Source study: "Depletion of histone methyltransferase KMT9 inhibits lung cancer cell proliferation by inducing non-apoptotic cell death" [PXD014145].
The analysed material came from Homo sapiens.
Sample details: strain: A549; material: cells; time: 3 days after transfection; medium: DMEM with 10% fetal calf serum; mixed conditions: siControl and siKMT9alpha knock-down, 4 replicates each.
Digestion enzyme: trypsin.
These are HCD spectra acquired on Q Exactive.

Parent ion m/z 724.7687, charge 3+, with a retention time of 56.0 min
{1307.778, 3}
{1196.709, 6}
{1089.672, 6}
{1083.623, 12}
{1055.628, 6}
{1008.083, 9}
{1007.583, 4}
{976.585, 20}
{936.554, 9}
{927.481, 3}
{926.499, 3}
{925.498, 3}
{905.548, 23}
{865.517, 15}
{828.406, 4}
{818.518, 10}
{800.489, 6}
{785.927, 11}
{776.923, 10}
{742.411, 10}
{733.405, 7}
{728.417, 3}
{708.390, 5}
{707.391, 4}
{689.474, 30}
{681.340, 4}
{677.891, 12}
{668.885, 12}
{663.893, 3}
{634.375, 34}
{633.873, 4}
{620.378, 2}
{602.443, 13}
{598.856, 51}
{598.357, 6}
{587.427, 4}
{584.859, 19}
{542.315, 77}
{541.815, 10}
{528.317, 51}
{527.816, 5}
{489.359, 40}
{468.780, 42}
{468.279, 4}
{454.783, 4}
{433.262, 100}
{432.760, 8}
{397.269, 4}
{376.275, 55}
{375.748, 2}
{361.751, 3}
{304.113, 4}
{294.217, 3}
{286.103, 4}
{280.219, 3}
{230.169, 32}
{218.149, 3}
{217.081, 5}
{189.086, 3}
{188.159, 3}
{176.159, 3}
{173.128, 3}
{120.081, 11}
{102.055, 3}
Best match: (+229.16)-K(+229.16)YDAFLASESLIK(+229.16) - very strong
Mass error: +1.5 ppm
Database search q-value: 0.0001
Protein match: Large ribosomal subunit protein uL1 (RPL10A, P62906)
Position in protein: 106-118
Taxon: Homo sapiens
Ions assigned:
  102.055 imm. E
  120.081 imm. F
  189.086 internal SE-CO
  217.081 internal SE
  230.169 cleaved tag
  286.103 internal SES-H2O
  294.217 b1++
  304.113 internal SES
  375.748 b2++
  376.275 y1
  433.262 b3++
  468.780 b4++
  489.359 y2
  542.315 b5++
  587.427 b1
  598.856 b6++
  602.443 y3
  634.375 b7++
  668.885 b8-H2O++
  677.891 b8++
  689.474 y4
  733.405 b9-H2O++
  742.411 b9++
  776.923 b10-H2O++
  785.927 b10++
  818.518 y5
  865.517 b3
  905.548 y6
  936.554 b4
  976.585 y7
  1055.628 a5
  1083.623 b5
  1089.672 y8
  1196.709 b6
  1307.778 y10